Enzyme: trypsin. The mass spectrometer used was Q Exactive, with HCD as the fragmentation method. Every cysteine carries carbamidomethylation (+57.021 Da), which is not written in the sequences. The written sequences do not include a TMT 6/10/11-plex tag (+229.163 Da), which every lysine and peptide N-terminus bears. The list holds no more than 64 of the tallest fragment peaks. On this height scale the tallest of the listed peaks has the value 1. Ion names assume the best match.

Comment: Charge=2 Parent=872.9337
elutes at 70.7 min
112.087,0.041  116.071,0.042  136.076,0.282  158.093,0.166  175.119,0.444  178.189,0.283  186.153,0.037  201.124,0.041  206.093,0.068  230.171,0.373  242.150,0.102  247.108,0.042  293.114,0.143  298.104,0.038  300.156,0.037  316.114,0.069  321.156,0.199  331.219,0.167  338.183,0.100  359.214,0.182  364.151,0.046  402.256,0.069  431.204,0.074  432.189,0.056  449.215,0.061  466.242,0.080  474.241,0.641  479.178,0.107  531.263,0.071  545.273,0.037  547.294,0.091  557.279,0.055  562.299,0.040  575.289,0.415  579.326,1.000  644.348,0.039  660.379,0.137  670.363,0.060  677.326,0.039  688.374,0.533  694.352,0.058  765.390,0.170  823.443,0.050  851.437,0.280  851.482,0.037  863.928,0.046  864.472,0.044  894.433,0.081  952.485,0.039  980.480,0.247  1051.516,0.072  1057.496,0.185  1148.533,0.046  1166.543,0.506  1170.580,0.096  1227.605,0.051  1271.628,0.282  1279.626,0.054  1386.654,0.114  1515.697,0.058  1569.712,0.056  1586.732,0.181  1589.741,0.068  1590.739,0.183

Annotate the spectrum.
| m/z | ion |
|---|---|
| 175.12 | y1 +R |
| 338.18 | y2 +Y |
| 466.24 | y3 +Q |
| 579.33 | y4 +L |
| 694.35 | y5 +D |
| 765.39 | y6 +A |
| 894.43 | y7 +E |
| 1057.50 | y8 +Y |
| 1170.58 | y9 +I |
| 1271.63 | y10 +T |
| 1386.65 | y11 +D |
| 359.21 | b1 +E |
| 474.24 | b2 +D |
| 575.29 | b3 +T |
| 688.37 | b4 +I |
| 851.44 | b5 +Y |
| 980.48 | b6 +E |
| 1051.52 | b7 +A |
| 1166.54 | b8 +D |
| 1279.63 | b9 +L |
| 158.09 | y1-NH3 |
| 321.16 | y2-NH3 |
| 449.22 | y3-NH3 |
| 562.30 | y4-NH3 |
| 677.33 | y5-NH3 |
| 557.28 | b3-H2O |
| 670.36 | b4-H2O |
| 1148.53 | b8-H2O |
| 331.22 | a1 |
| 547.29 | a3 |
| 660.38 | a4 |
| 823.44 | a5 |
| 952.49 | a6 |
| 863.93 | parent-H2O++ |
| 242.15 | internal LQ |
| 293.11 | internal YE |
| 298.10 | internal EAD-H2O |
| 300.16 | internal ADL |
| 316.11 | internal EAD |
| 364.15 | internal YEA |
| 479.18 | internal YEAD |
| 112.09 | immonium R-NH3 |
| 136.08 | immonium Y |
| 230.17 | cleaved tag |

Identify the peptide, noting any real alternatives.
EDTIYEADLQYR
Reliability: 0.99